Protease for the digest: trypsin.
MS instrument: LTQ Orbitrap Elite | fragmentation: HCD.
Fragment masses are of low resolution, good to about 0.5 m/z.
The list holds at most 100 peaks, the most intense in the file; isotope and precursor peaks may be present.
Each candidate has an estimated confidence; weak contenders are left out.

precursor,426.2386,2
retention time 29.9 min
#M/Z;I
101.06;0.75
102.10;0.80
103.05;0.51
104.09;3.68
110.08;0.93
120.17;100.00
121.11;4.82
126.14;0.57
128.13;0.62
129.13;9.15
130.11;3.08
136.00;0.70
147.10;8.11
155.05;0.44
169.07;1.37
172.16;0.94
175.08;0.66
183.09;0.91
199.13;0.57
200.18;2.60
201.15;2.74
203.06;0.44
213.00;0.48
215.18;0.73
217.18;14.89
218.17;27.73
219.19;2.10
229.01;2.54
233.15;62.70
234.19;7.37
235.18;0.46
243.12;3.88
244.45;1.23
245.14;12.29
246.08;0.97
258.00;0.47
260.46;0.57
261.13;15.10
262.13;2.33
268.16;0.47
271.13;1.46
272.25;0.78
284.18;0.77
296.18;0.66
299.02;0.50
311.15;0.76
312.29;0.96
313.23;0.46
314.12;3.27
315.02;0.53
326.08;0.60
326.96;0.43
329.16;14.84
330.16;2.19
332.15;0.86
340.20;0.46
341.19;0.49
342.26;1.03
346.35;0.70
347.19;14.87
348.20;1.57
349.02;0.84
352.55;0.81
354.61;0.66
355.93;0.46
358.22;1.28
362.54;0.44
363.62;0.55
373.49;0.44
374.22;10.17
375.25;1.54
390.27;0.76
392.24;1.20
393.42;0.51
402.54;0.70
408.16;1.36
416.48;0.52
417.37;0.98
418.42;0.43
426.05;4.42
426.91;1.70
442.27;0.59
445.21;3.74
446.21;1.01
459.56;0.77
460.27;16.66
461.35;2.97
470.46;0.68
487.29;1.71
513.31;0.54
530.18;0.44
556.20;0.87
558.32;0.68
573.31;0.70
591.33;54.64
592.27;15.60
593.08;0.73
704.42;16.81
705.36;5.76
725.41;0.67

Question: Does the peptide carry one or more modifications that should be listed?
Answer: The answer is no.

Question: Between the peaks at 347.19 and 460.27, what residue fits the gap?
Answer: Observed 113.08, residue mass 113.08, matched to leucine or isoleucine (L/I).

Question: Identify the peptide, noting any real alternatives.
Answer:
* FLMIEAK, high

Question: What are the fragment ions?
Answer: 104.09 imm(M), 129.13 y1-H2O, 147.10 y1, 200.18 y2-H2O, 201.15 y2-NH3, 218.17 y2, 233.15 a2, 243.12 b2-H2O, 261.13 b2, 329.16 y3-H2O, 347.19 y3, 374.22 b3-H2O, 375.25 b3-H2O+i, 460.27 y4, 461.35 y4+i, 591.33 y5, 592.27 y5+i, 704.42 y6, 705.36 b6

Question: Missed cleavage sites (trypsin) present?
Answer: It has none.